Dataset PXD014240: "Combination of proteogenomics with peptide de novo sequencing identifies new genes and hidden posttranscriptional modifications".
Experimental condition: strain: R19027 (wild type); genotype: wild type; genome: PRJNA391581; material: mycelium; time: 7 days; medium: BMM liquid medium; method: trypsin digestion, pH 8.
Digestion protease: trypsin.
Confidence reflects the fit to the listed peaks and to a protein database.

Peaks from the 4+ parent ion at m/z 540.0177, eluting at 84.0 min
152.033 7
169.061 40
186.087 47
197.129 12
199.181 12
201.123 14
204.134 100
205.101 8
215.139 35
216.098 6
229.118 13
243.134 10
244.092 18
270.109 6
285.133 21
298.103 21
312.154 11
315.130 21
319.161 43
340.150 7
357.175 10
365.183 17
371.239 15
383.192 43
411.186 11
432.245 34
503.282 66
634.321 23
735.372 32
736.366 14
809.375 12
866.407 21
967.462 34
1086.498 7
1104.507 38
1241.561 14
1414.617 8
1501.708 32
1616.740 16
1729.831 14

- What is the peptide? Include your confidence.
  ANELLDIFHHTMTMALDGK, probability 99%

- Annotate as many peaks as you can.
  204.134 = y2, 319.161 = y3, 432.245 = y4, 503.282 = y5, 634.321 = y6, 735.372 = y7, 866.407 = y8, 967.462 = y9, 1104.507 = y10, 1241.561 = y11, 1501.708 = y13, 1616.740 = y14, 1729.831 = y15, 186.087 = b2, 315.130 = b3, 1086.498 = y10-18, 169.061 = b2-17, 298.103 = b3-17, 411.186 = b4-17, 201.123 = LD-28 internal, 215.139 = EL-28 internal, 216.098 = NE-28 internal, 229.118 = LD internal, 243.134 = EL internal, 244.092 = NE internal, 285.133 = FH internal, 357.175 = NEL internal

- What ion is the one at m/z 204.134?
  At m/z 204.134 the ion is y2, which denotes the last 2 residues (GK), charge 1+.